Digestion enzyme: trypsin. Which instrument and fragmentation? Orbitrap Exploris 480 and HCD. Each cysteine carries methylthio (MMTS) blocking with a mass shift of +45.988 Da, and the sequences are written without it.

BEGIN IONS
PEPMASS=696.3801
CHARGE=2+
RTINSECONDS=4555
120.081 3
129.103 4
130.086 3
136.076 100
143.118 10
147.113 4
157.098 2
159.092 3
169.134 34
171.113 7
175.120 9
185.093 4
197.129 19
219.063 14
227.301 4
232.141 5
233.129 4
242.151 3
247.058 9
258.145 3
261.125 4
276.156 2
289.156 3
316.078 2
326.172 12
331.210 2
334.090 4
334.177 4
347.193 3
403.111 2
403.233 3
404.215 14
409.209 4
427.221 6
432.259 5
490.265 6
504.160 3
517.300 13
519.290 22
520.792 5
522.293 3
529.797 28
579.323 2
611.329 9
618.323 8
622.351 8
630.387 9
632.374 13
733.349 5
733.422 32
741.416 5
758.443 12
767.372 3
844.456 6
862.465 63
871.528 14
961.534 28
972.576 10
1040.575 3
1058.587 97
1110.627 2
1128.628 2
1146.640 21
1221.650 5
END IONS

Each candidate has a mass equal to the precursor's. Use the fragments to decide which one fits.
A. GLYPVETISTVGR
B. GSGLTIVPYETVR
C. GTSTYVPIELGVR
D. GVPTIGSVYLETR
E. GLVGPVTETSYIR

Choose A, GLYPVETISTVGR. b and y ions matched to peaks: 15 for A, 1 for B, 3 for C, 4 for D and 4 for E.

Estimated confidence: confident, 99%
Fragment annotation:
y(1) 175.120
y(2) 232.141
y(3) 331.210
y(4) 432.259
y(5) 519.290
y(6) 632.374
y(7) 733.422
y(8) 862.465
y(9) 961.534
y(10) 1058.587
y(10) 2+ 529.797
y(11) 1221.650
y(11) 2+ 611.329
b(2) 171.113
b(3) 334.177
y(8)-H2O 844.456
y(10)-H2O 1040.575
y(10)-H2O 2+ 520.792
a(2) 143.118
internal VG-CO 129.103
internal VG 157.098
internal PV-CO 169.134
internal PV 197.129
internal YP-CO 233.129
internal TVG 258.145
internal YP 261.125
internal PVE 326.172
internal PVET 427.221
imm. Y 136.076